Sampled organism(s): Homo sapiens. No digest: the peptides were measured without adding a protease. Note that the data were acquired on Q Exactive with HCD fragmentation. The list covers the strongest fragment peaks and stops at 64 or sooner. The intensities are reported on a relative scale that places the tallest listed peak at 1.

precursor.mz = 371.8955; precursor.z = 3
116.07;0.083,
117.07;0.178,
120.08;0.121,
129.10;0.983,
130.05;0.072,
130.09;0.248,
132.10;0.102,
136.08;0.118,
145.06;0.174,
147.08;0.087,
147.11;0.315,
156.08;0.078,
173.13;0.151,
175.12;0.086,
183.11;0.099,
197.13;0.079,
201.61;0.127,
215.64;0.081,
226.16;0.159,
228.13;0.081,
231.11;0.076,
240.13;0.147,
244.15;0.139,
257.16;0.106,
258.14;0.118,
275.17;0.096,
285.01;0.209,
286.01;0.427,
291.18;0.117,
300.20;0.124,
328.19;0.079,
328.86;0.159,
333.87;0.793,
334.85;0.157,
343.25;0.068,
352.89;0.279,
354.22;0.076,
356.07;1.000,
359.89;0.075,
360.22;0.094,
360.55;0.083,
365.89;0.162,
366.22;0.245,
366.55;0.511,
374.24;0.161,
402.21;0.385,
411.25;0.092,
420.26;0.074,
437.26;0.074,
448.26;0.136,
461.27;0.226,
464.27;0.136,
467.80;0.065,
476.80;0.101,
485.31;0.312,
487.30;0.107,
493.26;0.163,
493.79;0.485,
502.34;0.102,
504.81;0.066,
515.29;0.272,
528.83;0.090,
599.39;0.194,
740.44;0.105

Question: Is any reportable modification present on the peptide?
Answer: No.

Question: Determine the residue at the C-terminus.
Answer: Lysine (K).

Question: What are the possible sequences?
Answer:
  GSTRIPKVQK (prob. 99%)

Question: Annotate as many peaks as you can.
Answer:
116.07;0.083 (unknown),
117.07;0.178 (a2),
120.08;0.121 (unknown),
129.10;0.983 (y1-H2O),
130.05;0.072 (unknown),
130.09;0.248 (y1-NH3),
132.10;0.102 (unknown),
136.08;0.118 (unknown),
145.06;0.174 (b2),
147.08;0.087 (unknown),
147.11;0.315 (y1),
156.08;0.078 (unknown),
173.13;0.151 (unknown),
175.12;0.086 (unknown),
183.11;0.099 (unknown),
197.13;0.079 (unknown),
201.61;0.127 (b4++),
215.64;0.081 (unknown),
226.16;0.159 (unknown),
228.13;0.081 (unknown),
231.11;0.076 (unknown),
240.13;0.147 (unknown),
244.15;0.139 (unknown),
257.16;0.106 (y2-H2O),
258.14;0.118 (y2-NH3),
275.17;0.096 (y2),
285.01;0.209 (unknown),
286.01;0.427 (unknown),
291.18;0.117 (unknown),
300.20;0.124 (y5++),
328.19;0.079 (unknown),
328.86;0.159 (unknown),
333.87;0.793 (unknown),
334.85;0.157 (unknown),
343.25;0.068 (unknown),
352.89;0.279 (y9+++),
354.22;0.076 (unknown),
356.07;1.000 (unknown),
359.89;0.075 (unknown),
360.22;0.094 (unknown),
360.55;0.083 (unknown),
365.89;0.162 (p-H2O+++),
366.22;0.245 (p-NH3+++),
366.55;0.511 (unknown),
374.24;0.161 (y3),
402.21;0.385 (b4),
411.25;0.092 (b8-H2O++),
420.26;0.074 (b8++),
437.26;0.074 (unknown),
448.26;0.136 (unknown),
461.27;0.226 (unknown),
464.27;0.136 (unknown),
467.80;0.065 (unknown),
476.80;0.101 (y8-NH3++),
485.31;0.312 (y8++),
487.30;0.107 (a5),
493.26;0.163 (unknown),
493.79;0.485 (unknown),
502.34;0.102 (y4),
504.81;0.066 (unknown),
515.29;0.272 (b5),
528.83;0.090 (y9++),
599.39;0.194 (y5),
740.44;0.105 (b7)